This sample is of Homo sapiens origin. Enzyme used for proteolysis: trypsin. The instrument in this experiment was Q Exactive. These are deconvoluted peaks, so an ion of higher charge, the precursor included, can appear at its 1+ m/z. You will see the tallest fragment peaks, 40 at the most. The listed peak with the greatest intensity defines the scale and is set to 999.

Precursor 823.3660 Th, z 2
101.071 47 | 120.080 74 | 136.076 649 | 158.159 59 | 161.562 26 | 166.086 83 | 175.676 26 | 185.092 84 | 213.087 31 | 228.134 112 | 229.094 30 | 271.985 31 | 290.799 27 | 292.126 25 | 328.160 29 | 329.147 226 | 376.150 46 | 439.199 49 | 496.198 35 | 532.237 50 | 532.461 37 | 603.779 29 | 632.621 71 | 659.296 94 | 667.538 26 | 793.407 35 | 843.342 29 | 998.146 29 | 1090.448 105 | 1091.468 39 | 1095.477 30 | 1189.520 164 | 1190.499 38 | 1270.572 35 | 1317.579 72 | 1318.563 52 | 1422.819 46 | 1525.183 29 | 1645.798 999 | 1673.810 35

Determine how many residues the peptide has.
Number of residues: 14.

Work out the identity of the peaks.
| m/z | ion |
|---|---|
| 101.07 | imm Q |
| 120.08 | imm F |
| 136.08 | imm Y |
| 166.09 | y1 |
| 185.09 | a2 |
| 213.09 | b2 |
| 228.13 | internal VQ |
| 292.13 | internal QY |
| 329.15 | y2 |
| 376.15 | b3 |
| 439.20 | y3-H2O |
| 496.20 | b9(2+) |
| 659.30 | b12(2+) |
| 1090.45 | b10 |
| 1189.52 | b11 |
| 1270.57 | y11 |
| 1317.58 | b12 |

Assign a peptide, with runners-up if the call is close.
DPYSNYGHGVVQYF (secure)